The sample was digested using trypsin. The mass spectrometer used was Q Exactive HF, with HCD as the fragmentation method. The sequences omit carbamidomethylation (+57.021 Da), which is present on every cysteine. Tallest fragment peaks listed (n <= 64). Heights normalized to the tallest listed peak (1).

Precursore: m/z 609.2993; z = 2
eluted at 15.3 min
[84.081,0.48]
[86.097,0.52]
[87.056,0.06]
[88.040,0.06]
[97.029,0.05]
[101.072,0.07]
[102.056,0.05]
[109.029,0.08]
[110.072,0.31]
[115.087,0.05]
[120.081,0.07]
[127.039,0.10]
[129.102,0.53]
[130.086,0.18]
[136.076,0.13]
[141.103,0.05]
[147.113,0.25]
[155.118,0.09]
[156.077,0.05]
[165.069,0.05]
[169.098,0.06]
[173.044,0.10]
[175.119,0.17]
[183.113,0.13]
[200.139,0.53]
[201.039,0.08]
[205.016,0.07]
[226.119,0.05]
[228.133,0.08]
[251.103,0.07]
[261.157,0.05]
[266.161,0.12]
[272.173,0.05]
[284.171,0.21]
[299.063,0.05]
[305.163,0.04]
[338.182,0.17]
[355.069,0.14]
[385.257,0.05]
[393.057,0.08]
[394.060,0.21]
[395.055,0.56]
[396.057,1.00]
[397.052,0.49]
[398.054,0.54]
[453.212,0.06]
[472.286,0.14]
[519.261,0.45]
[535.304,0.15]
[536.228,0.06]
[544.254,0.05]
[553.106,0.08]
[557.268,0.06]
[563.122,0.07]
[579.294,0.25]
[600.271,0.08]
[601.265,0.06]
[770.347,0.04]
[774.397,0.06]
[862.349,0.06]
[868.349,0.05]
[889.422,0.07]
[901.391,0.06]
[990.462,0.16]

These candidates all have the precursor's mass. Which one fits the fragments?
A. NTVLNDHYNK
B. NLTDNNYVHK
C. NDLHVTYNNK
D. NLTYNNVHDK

Candidate B. Matched b and y ion counts: 2 for A, 6 for B, 3 for C and 4 for D.

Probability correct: 0.99
What each peak is:
- 147.113: y1
- 284.171: y2
- 774.397: y6
- 889.422: y7
- 990.462: y8
- 228.133: b2
- 129.102: y1-H2O
- 130.086: y1-NH3
- 266.161: y2-H2O
- 87.056: a1
- 200.139: a2
- 84.081: imm K-NH3
- 86.097: imm L/I
- 88.040: imm D
- 110.072: imm H
- 136.076: imm Y